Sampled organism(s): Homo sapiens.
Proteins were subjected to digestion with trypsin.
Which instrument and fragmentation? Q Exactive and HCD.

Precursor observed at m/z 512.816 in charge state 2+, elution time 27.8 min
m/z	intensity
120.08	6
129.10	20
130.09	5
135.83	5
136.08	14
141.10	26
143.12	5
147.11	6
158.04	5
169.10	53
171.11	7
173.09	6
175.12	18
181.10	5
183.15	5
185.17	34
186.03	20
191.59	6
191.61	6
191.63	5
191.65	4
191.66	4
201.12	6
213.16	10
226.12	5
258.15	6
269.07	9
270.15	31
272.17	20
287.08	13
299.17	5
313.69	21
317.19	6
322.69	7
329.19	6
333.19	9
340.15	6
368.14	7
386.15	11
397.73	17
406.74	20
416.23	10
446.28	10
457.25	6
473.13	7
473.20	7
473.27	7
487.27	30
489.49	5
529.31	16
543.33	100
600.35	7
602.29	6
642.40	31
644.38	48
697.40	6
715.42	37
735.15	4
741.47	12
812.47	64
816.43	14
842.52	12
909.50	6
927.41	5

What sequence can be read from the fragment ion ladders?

The precursor ion at m/z 512.816 carries charge 2+, so its neutral mass is 1023.617 Da.

Take water plus a proton (19.018) as the start and read the y series from the C-terminus:
y1 175.12: +156.10 = R
y3 333.19: +158.07 = tentatively A + S, or G + T, order unknown
y4 446.28: +113.09 = L/I
y5 543.33: +97.05 = P
y6 644.38: +101.05 = T
y7 715.42: +71.04 = A
y8 812.47: +97.05 = P
Step from the last y ion to MH+: 212.15 = tentatively L/I + V, order unknown

What the steps support is <212.15>PATPL<158.07>R; they leave the rest open. L stands for leucine or isoleucine, which have the same mass.

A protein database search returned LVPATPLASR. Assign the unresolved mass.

The gap of 212.15 is LV, calculated 212.152.
The gap of 158.07 is AS, calculated 158.069.
Whole peptide: calculated 1023.608 Da, measured 1023.617.

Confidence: 0.99
Annotated peaks: 141.10 -> int(PA-CO); 169.10 -> int(PA); 173.09 -> int(AT); 175.12 -> y1; 185.17 -> a2; 213.16 -> b2; 270.15 -> int(PAT); 272.17 -> y5^2; 313.69 -> y6-H2O^2; 322.69 -> y6^2; 333.19 -> y3; 397.73 -> y8-H2O^2; 406.74 -> y8^2; 446.28 -> y4; 543.33 -> y5; 644.38 -> y6; 697.40 -> y7-H2O; 715.42 -> y7; 812.47 -> y8